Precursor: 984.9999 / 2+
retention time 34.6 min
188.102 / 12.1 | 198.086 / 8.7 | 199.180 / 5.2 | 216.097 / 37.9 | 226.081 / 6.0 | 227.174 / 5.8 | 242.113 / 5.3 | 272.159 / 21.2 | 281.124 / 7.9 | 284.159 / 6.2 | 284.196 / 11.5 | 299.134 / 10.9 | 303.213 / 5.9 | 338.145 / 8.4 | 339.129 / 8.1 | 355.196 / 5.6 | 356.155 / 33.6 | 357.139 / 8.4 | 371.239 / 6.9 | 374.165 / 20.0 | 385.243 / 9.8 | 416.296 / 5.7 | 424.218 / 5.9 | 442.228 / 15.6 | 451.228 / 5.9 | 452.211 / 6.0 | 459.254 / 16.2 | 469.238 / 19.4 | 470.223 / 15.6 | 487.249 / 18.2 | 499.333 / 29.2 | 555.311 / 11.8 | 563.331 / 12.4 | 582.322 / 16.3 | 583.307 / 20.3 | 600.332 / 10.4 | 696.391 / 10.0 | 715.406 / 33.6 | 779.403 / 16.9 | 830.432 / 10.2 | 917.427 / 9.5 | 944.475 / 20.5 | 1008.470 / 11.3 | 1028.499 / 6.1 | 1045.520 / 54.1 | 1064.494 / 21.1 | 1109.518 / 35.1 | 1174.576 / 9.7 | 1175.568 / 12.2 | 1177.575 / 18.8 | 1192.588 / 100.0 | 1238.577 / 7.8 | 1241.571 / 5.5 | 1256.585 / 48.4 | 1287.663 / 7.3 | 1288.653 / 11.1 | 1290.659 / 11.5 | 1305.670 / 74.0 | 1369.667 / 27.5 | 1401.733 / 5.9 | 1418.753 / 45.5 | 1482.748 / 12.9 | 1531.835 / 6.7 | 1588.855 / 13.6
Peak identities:
303.213  y2
416.296  y3
563.331  y4
779.403  y6
1008.470  y8
1109.518  y9
1256.585  y10
1369.667  y11
1482.748  y12
216.097  b2
374.165  b4
487.249  b5
600.332  b6
499.333  y4-CH4SO
715.406  y6-CH4SO
830.432  y7-CH4SO
944.475  y8-CH4SO
1045.520  y9-CH4SO
1192.588  y10-CH4SO
1238.577  y10-H2O
1305.670  y11-CH4SO
1418.753  y12-CH4SO
1531.835  y13-CH4SO
1588.855  y14-CH4SO
198.086  b2-H2O
299.134  b3-H2O
356.155  b4-H2O
357.139  b4-NH3
469.238  b5-H2O
470.223  b5-NH3
582.322  b6-H2O
583.307  b6-NH3
696.391  b7-NH3
188.102  a2
459.254  a5
272.159  int(TGL)
284.196  int(GLL)
385.243  int(TGLL)
ID: NTTGLLLFTNDTDM(ox)IRK
How sure: 0.99
Error: -6.8 ppm
Intensity explained: 79%
Bond coverage: 11 of 16
Protein match: Ribosomal large subunit pseudouridine synthase B (Fjoh_1384, A5FK52)
Protein's organism: Flavobacterium johnsoniae
Neutral mass: 1967.985 Da
Residues the ladder does not order: N1-T2, T3-G4, N10-D11, T12-D13, R16-K17

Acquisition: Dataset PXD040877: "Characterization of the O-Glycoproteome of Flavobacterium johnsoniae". Taxonomy: Flavobacterium johnsoniae UW101. Experimental condition: strain: UW101; material: soluble fraction; extract: SDS-PAGE gel bands, trypsin digest. For digestion, trypsin was used. The instrument was Orbitrap Fusion Lumos.